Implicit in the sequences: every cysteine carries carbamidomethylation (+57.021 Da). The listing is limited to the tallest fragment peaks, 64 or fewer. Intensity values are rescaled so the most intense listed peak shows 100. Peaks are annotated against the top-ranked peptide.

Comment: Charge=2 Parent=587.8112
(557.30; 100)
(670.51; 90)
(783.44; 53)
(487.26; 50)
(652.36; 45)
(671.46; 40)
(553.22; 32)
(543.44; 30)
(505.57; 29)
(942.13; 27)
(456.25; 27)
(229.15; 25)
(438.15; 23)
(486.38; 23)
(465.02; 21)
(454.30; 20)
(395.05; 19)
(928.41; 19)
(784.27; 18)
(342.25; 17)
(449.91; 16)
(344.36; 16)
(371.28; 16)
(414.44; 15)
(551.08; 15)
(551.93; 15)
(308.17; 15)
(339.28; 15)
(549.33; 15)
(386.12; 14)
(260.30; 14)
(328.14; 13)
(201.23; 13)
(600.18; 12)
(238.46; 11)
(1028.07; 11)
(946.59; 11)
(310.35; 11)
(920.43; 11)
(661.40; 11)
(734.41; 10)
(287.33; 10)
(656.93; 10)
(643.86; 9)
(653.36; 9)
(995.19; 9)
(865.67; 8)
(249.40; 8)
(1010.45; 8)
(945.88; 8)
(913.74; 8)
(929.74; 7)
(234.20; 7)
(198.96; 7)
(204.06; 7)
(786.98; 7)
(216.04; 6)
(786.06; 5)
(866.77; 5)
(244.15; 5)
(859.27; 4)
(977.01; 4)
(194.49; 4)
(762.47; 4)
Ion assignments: y5 at 557.30, y6 at 670.51, y7 at 783.44, b4-H2O at 487.26, y6+i at 671.46, b2 at 229.15, y4 at 486.38, y7+i at 784.27, y3 at 371.28, a2 at 201.23, y8 at 946.59, b9-H2O at 1010.45, y8-NH3 at 929.74, y2 at 234.20
Top candidate: EVYLLADHSK 99%
Formula: C53H83N13O17
Mass error: +4.1 ppm
Share of listed intensity explained: 40%
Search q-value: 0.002
Protein's organism: Bacillus subtilis
Precursor neutral mass: 1173.608 Da

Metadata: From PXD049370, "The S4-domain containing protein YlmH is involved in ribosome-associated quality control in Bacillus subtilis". The sample was taken from Bacillus subtilis subsp. subtilis str. 168. Experimental condition: strain: 168; material: cells; medium: LB; extract: anti-FLAG affinity pull-down, in-gel tryptic digest. The protein sample was treated with trypsin for digestion. What were the spectra measured on? Q Exactive Plus. The fragment scans are low resolution (about ±0.5 m/z).